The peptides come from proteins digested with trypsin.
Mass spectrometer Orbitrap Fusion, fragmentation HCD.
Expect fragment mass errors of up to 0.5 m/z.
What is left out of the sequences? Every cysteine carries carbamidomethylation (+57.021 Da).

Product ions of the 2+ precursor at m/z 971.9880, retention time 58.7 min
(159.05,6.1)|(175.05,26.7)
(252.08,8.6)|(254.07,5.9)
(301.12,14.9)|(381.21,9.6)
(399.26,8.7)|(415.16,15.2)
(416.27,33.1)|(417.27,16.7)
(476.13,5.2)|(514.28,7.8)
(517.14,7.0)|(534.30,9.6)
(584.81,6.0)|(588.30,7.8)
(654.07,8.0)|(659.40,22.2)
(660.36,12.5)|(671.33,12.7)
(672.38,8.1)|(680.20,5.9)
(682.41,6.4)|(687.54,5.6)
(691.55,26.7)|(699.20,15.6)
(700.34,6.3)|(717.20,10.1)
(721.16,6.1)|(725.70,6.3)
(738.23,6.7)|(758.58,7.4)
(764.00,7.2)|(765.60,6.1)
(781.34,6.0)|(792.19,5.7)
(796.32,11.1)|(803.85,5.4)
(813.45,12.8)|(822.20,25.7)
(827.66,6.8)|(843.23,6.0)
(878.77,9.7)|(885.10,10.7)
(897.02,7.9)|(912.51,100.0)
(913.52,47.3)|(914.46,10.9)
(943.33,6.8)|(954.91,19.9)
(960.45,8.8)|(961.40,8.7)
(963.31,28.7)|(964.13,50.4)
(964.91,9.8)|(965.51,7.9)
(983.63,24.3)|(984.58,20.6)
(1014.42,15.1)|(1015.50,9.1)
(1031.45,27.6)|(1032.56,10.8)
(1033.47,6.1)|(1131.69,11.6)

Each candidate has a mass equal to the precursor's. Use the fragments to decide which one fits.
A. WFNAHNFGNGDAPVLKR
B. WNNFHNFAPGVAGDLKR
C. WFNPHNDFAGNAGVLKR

It is B, WNNFHNFAPGVAGDLKR.

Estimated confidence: confident
Interpreted peaks: 175.05 y1+, 301.12 b2+, 399.26 y3-NH3+ or y8-H2O++, 415.16 b3+, 416.27 y3+, 514.28 y4-NH3+, 534.30 a4+, 588.30 y5+, 659.40 y6+, 660.36 y6+ 13C, 671.33 a5+, 691.55 y13++, 699.20 b5+, 700.34 b5+ 13C, 758.58 y7+, 796.32 b6-NH3+, 822.20 y15++, 885.10 b16++, 912.51 y9+, 913.52 y9+ 13C, 943.33 b7-NH3+, 960.45 b7+, 963.31 parent-H2O++, 965.51 y10-H2O+, 983.63 y10+, 1014.42 b8-NH3+, 1015.50 b8-NH3+ 13C, 1031.45 b8+, 1032.56 b8+ 13C